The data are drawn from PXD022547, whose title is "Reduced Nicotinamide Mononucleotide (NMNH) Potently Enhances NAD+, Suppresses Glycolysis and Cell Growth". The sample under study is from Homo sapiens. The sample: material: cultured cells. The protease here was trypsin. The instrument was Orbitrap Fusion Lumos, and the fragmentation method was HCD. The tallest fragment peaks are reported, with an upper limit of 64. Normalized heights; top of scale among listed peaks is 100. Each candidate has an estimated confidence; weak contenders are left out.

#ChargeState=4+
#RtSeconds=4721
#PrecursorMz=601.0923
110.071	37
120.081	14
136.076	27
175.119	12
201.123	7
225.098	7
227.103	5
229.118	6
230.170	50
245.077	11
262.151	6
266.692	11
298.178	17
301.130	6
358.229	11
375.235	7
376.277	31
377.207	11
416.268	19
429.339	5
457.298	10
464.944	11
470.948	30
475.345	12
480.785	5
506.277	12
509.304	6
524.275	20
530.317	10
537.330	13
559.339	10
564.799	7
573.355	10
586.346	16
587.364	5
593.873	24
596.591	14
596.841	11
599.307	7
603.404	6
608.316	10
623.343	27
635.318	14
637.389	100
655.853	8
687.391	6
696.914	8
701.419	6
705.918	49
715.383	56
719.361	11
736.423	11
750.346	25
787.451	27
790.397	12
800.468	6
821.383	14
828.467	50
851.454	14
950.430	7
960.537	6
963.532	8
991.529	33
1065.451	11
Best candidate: [TMT6plex]-QVEELYHSLLELGEK[TMT6plex]R
Estimated confidence: almost certain
Elemental formula: C102[13C]8H179N25[15N]2O32; Error: -0.7 ppm; Intensity explained: 66%; Bonds covered: 13 of 15; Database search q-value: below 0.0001; Precursor neutral mass: 2400.340 Da; Order not fixed by the main ion series: L12-E14
Labelled peaks: 175.119: y1, 266.692: y2++, 416.268: y5++, 480.785: y6++, 537.330: y7++, 593.873: y8++, 637.389: y9++, 705.918: y10++, 470.948: y10+++, 787.451: y11++, 358.229: b1, 457.298: b2, 586.346: b3, 715.383: b4, 828.467: b5, 991.529: b6, 564.799: b7++, 608.316: b8++, 701.419: y4-NH3, 696.914: y10-H2O++, 599.307: b8-H2O++, 655.853: b9-H2O++, 687.391: a4, 800.468: a5, 963.532: a6, 596.591: parent-H2O++++, 596.841: parent-NH3++++, 201.123: internal SL, 225.098: internal HS, 229.118: internal VE, 301.130: internal YH, 110.071: H immonium, 136.076: Y immonium, 230.170: tag ion
Likely co-fragmented peptide: [TMT6plex]-M[Oxidation]FVLDEADEMLSR, 3+, precursor 600.96. Ions: 262.151: y2, 375.235: y3, 506.277: y4, 524.275: b2, 623.343: b3, 635.318: y5, 736.423: b4, 750.346: y6, 821.383: y7, 851.454: b5, 950.430: y8, 1065.451: y9